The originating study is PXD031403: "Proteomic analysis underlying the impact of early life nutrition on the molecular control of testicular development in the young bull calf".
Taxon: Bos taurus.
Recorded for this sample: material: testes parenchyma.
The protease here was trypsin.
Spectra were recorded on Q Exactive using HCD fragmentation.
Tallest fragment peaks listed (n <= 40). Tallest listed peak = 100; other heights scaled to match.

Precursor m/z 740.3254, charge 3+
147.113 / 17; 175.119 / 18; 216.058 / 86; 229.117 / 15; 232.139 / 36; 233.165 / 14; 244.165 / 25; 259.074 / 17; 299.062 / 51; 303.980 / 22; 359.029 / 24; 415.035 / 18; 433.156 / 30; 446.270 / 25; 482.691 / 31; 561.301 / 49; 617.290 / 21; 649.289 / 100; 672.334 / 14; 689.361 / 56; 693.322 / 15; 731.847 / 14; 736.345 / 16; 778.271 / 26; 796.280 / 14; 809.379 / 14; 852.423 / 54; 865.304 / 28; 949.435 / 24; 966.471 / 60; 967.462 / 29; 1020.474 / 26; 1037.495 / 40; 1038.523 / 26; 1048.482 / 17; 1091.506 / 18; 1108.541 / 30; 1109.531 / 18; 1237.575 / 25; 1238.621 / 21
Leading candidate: EM[+15.9949]EENFSVEAANYQDTIGR 99%
Mods: oxidation on M2; Formula: C92H139N25O37S; Calculated monoisotopic mass: 2217.9484 Da; Matched intensity: 49%; Taxon: Bos taurus; Residues the ladder does not order: E1-F6, S7-V8, T16-I17
Identified fragments: y1 (175.119), int VE (229.117), y2 (232.139), b2-H2O (259.074), y4 (446.270), y5 (561.301), y6-NH3 (672.334), y6 (689.361), b6-H2O (778.271), b6 (796.280), y7 (852.423), b7-H2O (865.304), y8-NH3 (949.435), y8 (966.471), y9-NH3 (1020.474), y9 (1037.495), y10-NH3 (1091.506), y10 (1108.541), y11 (1237.575)